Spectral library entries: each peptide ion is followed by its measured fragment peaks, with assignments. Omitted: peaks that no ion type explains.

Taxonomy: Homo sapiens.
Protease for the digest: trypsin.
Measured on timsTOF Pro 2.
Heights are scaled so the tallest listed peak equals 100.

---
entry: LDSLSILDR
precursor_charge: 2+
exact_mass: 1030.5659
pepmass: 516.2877
masses: [918.488,900.474,803.463,716.431,603.345,498.260,403.231,316.150,298.139,290.151,229.119]
heights: [50,8,70,30,100,8,12,5,4,4,23]
ion: ["y8","y8-H2O","y7","y6","y5","b5-H2O","y3","b3","b3-H2O","y2","b2"]
Certainty: 99%

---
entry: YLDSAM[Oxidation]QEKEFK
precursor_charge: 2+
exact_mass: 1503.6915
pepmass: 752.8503
masses: [1504.692,1323.641,1228.544,1210.546,1164.547,1113.521,955.456,808.420,744.325,680.365,679.804,671.319,614.782,551.310,532.230,392.188,249.161]
heights: [100,2,10,4,3,5,8,5,1,2,1,6,5,3,1,1,6]
ion: ["prec","y11-H2O","y10","y10-H2O","y10-CH4SO","y9","y7","y6","prec-NH3++","y5","b11++","y11++","y10++","y4","b5-H2O","b3","a2"]
Certainty: 99%

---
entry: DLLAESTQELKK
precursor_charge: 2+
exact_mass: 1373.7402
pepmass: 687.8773
masses: [1146.633,1128.636,1033.550,1015.554,970.444,962.510,945.477,944.488,833.474,746.440,645.386,629.308,517.330,446.187,413.238,388.293,342.208]
heights: [66,4,100,7,5,73,3,17,57,5,7,10,6,3,4,3,29]
ion: ["y10","y10-H2O","y9","y9-H2O","b9-NH3","y8","y8-NH3","y8-H2O","y7","y6","y5","b6","y4","internal ESTQ","b4","y3","b3"]
Certainty: 99%